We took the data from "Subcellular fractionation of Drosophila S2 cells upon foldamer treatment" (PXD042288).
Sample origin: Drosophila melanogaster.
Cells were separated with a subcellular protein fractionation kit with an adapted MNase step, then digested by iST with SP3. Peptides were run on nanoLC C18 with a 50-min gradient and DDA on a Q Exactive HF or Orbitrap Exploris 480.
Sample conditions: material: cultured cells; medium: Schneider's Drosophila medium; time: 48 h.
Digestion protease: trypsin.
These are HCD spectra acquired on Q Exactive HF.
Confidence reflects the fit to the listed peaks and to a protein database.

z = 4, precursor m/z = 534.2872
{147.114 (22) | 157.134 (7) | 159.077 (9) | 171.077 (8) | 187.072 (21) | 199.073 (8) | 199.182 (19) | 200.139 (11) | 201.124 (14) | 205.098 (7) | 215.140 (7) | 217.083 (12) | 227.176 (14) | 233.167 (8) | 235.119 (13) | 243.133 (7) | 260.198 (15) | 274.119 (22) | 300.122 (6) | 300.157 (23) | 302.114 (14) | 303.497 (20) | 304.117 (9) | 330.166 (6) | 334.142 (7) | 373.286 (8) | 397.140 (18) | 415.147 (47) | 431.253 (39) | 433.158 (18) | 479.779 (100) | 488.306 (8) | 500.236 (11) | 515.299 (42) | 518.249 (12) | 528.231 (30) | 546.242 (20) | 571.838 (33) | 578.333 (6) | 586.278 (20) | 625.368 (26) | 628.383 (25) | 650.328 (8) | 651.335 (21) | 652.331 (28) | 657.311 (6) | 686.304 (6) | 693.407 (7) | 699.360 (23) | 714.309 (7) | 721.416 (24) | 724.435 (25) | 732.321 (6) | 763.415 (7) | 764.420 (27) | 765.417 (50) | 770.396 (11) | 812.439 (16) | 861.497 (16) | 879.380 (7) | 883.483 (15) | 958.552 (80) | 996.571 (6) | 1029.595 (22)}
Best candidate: ESTDLFGELLAPHVHDIIK
ID confidence: confident
Molecular formula: C97H152N24O30
Precursor error: +4.2 ppm
Share of listed intensity explained: 70%
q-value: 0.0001
Measured neutral mass: 2133.120 Da
Order taken from the database: E1-S2, T3-D4, G7-E8
Annotation: y1 = 147.114; internal GE-CO = 159.077; internal GE = 187.072; b2-H2O = 199.073; internal LL-CO = 199.182; internal FG = 205.098; internal EL-CO = 215.140; b2 = 217.083; internal LL = 227.176; internal PH = 235.119; internal EL = 243.133; y2 = 260.198; b3-H2O = 300.122; internal GEL = 300.157; internal STD = 304.117; internal TDL = 330.166; internal FGE = 334.142; y3 = 373.286; b4-H2O = 415.147; y7++ = 431.253; b4 = 433.158; y8++ = 479.779; y4 = 488.306; y9++ = 515.299; a5 = 518.249; b5-H2O = 528.231; b5 = 546.242; y10++ = 571.838; internal PHVHD = 586.278; y5 = 625.368; y11++ = 628.383; internal PHVHDI = 699.360; y13++ = 721.416; y6 = 724.435; b7-H2O = 732.321; y7 = 861.497; b8 = 879.380; y8 = 958.552; y9 = 1029.595